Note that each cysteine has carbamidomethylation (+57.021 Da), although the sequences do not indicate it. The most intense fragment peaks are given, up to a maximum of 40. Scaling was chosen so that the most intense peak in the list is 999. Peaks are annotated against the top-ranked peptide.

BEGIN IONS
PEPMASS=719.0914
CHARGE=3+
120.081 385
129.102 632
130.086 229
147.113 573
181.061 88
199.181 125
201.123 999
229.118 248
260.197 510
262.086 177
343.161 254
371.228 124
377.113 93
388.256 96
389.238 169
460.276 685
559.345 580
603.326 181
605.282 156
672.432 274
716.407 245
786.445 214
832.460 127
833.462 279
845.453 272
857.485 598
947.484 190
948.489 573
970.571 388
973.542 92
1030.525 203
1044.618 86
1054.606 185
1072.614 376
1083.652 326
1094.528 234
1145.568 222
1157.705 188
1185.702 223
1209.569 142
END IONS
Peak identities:
129.102,y1-H2O
857.485,y9
147.113,y1
970.571,y10
120.081,immonium F
1072.614,b10
1083.652,y11
845.453,b8
716.407,b7
130.086,y1-NH3
1185.702,b11
786.445,y8
1157.705,a11
1054.606,b10-H2O
603.326,b6
371.228,y4-NH3
388.256,y4
973.542,b9
1044.618,a10
Proposed peptide: FGGNKVIEKVLIANNGIAAVK [confident]
Mods: none; Elemental formula: C98H167N27O27

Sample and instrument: Sample: Homo sapiens. The sample: strain: HEK293T; material: cell lysate pulldown; extract: neutravidin affinity pulldown. For digestion, trypsin was used. MS instrument: Orbitrap Exploris 480. Where isotope peaks gave a fragment's charge, it was converted to its singly charged m/z.